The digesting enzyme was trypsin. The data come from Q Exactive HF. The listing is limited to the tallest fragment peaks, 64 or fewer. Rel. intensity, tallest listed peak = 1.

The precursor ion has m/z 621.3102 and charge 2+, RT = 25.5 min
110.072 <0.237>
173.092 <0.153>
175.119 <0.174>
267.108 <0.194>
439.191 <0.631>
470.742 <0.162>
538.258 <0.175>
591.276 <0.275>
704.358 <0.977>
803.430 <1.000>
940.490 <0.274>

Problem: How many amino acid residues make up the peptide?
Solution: Length: 11 residues.

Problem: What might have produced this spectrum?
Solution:
1) TAEHVIESAER (very strong, 99%)

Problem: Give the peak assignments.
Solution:
803.430  y7+
704.358  y6+
439.191  b4+
591.276  y5+
940.490  y8+
110.072  Imm-H
267.108  EH internal
538.258  b5+
175.119  y1+
470.742  y8++
173.092  b2+

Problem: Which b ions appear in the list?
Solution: b2, b4 and b5.